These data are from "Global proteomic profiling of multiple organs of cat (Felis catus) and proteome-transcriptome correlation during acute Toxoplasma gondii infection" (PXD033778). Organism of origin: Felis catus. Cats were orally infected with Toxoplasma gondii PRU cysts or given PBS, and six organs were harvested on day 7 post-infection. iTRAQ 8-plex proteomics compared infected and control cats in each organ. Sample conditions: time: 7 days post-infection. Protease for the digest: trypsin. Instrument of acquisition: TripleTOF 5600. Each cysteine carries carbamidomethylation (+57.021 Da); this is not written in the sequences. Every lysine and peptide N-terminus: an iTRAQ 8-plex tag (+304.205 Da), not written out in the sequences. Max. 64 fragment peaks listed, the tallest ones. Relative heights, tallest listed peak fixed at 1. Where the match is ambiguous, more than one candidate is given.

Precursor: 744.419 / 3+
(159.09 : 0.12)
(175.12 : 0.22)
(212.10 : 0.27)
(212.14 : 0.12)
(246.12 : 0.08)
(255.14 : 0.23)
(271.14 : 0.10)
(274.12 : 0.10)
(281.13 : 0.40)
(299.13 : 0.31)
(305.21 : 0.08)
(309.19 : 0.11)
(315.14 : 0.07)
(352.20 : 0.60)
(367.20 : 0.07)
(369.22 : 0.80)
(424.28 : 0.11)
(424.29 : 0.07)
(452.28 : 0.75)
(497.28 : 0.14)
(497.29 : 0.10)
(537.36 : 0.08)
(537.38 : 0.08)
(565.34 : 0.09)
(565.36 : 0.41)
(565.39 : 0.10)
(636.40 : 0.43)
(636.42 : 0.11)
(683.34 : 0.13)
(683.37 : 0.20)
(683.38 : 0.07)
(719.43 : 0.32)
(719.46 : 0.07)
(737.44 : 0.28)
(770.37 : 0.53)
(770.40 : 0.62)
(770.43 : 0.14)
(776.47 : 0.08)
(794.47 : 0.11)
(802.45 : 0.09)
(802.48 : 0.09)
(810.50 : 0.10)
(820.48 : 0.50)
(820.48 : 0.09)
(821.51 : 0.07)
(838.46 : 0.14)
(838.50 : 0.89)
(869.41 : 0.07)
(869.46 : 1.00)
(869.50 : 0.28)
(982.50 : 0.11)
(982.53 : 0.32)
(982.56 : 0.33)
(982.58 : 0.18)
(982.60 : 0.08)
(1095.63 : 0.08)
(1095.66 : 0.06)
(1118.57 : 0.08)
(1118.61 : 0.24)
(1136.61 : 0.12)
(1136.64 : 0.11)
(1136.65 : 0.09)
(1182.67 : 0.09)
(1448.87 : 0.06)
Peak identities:
| m/z | ion |
|---|---|
| 175.12 | y1 |
| 369.22 | y3 |
| 497.28 | y4 |
| 683.37 | y5 |
| 770.40 | y6 |
| 869.46 | y7 |
| 982.56 | y8 |
| 1095.63 | y9 |
| 1182.67 | y10 |
| 452.28 | b1 |
| 565.36 | b2 |
| 636.40 | b3 |
| 737.44 | b4 |
| 838.50 | b5 |
| 1136.64 | b8 |
| 255.14 | y2-NH3 |
| 352.20 | y3-NH3 |
| 719.43 | b4-H2O |
| 820.48 | b5-H2O |
| 1118.61 | b8-H2O |
| 424.29 | a1 |
| 810.50 | a5 |
| 212.10 | internal-PN |
| 274.12 | internal-SW |
| 281.13 | internal-PNS-H2O |
| 299.13 | internal-PNS |
| 315.14 | internal-WQ |
| 159.09 | imm. W |
| 305.21 | whole tag |
Top candidate: FLATTPNSLLVSWQPPR
Confidence in the match: confident, 99%
Mods: only the fixed ones
Elemental formula: C97[13C]7H163N26[15N]O27
Monoisotopic mass: 2230.2417 Da
Matched intensity: 67%
Backbone bonds with an ion: 14 of 16
Taxon: Felis catus
Measured neutral mass: 2230.235 Da
Stretches of unproven order: P6-N7